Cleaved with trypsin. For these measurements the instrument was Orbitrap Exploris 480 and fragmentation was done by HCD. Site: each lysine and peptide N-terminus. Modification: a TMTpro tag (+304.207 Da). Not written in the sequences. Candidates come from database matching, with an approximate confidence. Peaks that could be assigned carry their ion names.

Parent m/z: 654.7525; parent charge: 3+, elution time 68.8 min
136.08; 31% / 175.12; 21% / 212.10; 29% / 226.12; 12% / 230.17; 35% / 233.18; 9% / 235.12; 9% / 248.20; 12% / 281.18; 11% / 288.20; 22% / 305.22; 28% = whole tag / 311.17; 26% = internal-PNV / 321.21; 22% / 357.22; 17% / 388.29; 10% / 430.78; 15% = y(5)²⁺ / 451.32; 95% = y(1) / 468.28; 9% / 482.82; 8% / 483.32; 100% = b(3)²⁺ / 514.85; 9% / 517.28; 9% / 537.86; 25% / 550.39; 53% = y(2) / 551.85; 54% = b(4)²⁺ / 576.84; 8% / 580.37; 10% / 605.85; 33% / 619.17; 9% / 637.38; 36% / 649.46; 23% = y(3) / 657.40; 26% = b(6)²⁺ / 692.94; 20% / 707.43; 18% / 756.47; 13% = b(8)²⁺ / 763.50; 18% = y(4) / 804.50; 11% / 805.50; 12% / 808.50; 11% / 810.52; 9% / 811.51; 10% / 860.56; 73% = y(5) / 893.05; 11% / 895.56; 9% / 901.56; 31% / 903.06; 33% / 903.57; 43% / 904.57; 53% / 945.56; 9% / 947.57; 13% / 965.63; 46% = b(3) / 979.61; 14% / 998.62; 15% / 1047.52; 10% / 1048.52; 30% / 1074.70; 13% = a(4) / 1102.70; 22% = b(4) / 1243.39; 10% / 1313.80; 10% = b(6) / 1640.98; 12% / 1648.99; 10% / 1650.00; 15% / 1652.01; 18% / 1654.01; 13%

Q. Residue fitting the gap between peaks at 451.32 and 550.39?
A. A residue mass of 99.07, that of valine (V), matches the observed gap of 99.07.

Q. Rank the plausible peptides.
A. KLDHPNVVK (0.99)

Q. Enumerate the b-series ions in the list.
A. b3, b4, b6 and b8.

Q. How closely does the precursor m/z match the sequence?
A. A theoretical m/z of 654.7487 puts the error at +5.8 ppm.

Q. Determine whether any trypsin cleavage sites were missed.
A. Uncut after K1; total 1.

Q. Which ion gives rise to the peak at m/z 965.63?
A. At m/z 965.63 the ion is b(3), which denotes the first 3 residues (KLD), charge 1+.